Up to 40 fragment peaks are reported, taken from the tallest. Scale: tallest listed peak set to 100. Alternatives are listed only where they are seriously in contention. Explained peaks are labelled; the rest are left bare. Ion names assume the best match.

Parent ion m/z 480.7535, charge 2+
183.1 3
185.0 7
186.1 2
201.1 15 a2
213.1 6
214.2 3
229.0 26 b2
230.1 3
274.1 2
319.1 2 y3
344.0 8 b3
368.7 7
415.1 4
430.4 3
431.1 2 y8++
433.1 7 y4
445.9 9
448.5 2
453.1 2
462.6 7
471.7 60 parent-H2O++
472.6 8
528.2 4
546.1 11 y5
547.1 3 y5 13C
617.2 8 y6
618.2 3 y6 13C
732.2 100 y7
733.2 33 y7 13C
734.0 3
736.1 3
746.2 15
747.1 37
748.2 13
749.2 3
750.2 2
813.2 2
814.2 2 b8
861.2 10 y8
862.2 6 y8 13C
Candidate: VEDAINATK [50%]; else VEDALNATK [50%]
The I/L forms fit the peaks equally well.

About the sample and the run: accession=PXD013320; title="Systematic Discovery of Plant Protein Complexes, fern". The sample under study is from Ceratopteris richardii. Sample conditions: run type: fraction series; material: frond extract; extract: native extract, size exclusion chromatography. Proteins were subjected to digestion with trypsin. Mass spectrometer: Orbitrap Fusion. Low-resolution MS/MS; allow 0.5 m/z on fragment masses.